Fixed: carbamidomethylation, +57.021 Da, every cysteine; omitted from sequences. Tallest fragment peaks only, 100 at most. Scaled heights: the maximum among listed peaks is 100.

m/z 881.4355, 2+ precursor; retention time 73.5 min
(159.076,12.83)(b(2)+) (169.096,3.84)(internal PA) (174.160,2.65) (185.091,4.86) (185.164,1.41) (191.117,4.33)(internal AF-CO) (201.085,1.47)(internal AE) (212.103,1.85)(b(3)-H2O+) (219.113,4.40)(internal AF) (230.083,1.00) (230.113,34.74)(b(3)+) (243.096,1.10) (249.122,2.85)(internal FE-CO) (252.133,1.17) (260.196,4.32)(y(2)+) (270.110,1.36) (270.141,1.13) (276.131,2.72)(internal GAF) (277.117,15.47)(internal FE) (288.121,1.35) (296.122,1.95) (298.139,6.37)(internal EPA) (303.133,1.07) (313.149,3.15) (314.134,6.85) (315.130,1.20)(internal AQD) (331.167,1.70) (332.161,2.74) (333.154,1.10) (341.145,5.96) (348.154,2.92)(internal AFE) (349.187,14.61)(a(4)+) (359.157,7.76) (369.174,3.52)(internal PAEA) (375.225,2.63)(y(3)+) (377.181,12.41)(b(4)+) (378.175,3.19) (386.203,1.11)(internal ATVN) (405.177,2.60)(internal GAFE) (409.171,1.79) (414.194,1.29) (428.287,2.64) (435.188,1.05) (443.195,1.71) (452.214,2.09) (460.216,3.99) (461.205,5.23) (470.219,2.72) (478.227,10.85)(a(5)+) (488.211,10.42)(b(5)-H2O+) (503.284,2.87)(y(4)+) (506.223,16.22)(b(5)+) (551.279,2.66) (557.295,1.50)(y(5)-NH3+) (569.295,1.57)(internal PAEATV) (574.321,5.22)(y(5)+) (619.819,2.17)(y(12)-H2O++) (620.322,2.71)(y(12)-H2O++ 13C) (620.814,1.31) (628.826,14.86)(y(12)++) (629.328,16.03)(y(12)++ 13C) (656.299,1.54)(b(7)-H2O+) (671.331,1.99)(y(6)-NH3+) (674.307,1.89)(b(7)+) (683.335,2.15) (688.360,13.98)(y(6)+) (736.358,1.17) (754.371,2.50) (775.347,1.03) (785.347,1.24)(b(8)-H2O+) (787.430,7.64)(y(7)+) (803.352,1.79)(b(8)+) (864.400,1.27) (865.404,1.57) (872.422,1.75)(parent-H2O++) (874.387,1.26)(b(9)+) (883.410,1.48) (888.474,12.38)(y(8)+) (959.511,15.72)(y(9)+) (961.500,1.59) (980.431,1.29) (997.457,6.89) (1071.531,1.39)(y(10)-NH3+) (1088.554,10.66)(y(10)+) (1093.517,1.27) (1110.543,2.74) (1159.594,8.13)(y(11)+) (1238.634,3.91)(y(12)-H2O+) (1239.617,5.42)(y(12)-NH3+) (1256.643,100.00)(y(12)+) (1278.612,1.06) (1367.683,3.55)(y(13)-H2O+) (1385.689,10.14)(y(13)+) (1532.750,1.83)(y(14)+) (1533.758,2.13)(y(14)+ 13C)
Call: TGAFEPAEATVNAQDLK (99%)
Chemical formula: C76H120N20O28
Calculated mass: 1760.8581 Da
Mass error: -0.9 ppm
Matched intensity: 80%
Bond coverage: 14 of 16
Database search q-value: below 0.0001
Measured neutral mass: 1760.856 Da

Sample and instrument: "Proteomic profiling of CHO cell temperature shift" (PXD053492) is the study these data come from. The material is from Cricetulus griseus. Recorded for this sample: strain: CHO-K1 (monoclonal antibody producing); material: cells; medium: SFM-II; treatment: temperature shift to 31 °C. The enzyme used for digestion was trypsin. The fragmentation method was HCD, and the measurements were made on Orbitrap Eclipse.